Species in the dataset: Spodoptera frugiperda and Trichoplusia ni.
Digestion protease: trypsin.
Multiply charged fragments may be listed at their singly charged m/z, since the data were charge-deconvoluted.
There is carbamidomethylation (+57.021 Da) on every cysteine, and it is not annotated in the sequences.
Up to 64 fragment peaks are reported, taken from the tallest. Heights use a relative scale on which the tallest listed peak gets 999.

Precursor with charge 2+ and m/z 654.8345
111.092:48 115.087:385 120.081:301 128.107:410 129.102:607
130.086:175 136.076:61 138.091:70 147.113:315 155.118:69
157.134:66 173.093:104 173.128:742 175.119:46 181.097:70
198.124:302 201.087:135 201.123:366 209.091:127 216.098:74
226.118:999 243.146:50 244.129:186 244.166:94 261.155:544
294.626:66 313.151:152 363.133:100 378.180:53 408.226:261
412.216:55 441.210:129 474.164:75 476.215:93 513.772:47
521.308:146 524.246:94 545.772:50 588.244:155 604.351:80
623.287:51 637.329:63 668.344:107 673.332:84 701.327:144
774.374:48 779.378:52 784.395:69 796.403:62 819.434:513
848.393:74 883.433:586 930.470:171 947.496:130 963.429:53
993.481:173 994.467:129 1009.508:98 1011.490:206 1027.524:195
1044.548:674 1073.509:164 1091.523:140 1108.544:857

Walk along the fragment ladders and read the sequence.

The precursor has m/z 654.8345 and charge 2+, which gives a neutral mass of 1307.654 Da.

y ladder from the C-terminus, baseline water + proton = 19.018:
y1 147.113: +128.095 = K
y2 261.155: +114.042 = N
y3 408.226: +147.071 = F
y4 521.308: +113.082 = L/I
y5 668.344: +147.036 = M(+15.99)
y6 796.403: +128.059 = Q
y7 883.433: +87.030 = S
y8 1011.490: +128.057 = Q
y9 1108.544: +97.054 = P
Remaining mass between the last y ion and MH+: 200.12 = possibly L/I + S, or T + V (order not shown)

Sequence with mass gaps: [200.12]PQSQM(ox)LFNK. L stands for leucine or isoleucine, which have the same mass.

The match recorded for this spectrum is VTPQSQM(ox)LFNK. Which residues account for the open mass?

200.12 = VT (calculated 200.116)
Its calculated mass is 1307.654 Da, and the precursor gives 1307.654.

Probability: 0.99
Ion assignments: 147.11 -> y_1, 261.16 -> y_2, 408.23 -> y_3, 521.31 -> y_4, 668.34 -> y_5, 796.40 -> y_6, 883.43 -> y_7, 1011.49 -> y_8, 1108.54 -> y_9, 201.12 -> b_2, 129.10 -> y_1-H2O, 130.09 -> y_1-NH3, 243.15 -> y_2-H2O, 244.13 -> y_2-NH3, 779.38 -> y_6-NH3, 819.43 -> y_7-CH4SO, 947.50 -> y_8-CH4SO, 993.48 -> y_8-H2O, 994.47 -> y_8-NH3, 1044.55 -> y_9-CH4SO, 1091.52 -> y_9-NH3, 545.77 -> y_9-H2O++, 173.13 -> a_2, 198.12 -> int PQ-CO, 216.10 -> int QS, 226.12 -> int PQ, 313.15 -> int PQS, 363.13 -> int SQM(ox), 441.21 -> int PQSQ, 476.22 -> int SQM(ox)L, 588.24 -> int PQSQM(ox), 701.33 -> int PQSQM(ox)L, 120.08 -> Imm-F